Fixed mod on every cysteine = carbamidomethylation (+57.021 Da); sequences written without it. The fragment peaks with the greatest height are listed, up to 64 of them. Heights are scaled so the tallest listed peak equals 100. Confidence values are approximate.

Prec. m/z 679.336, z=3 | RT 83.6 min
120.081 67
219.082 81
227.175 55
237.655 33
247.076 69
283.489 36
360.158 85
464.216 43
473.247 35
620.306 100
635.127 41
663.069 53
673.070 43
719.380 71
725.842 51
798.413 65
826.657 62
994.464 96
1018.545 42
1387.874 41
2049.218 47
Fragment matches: 464.216 [y4], 620.306 [y6], 719.380 [y7], 994.464 [y10], 725.842 [y14^2+], 247.076 [b2], 360.158 [b3], 473.247 [b4], 219.082 [a2], 227.175 [int II]
Peptide call: DMIILPEMVGSMVGVYN(-17.03)GK (0.40)
Measured neutral mass: 2034.986 Da

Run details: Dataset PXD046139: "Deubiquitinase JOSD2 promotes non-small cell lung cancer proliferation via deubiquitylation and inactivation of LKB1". The sample under study is from Homo sapiens. Experimental condition: material: cell lysate affinity pull-down. The protein sample was treated with trypsin for digestion. The peptide ions were fragmented by HCD; the mass spectrometer was Q Exactive Plus.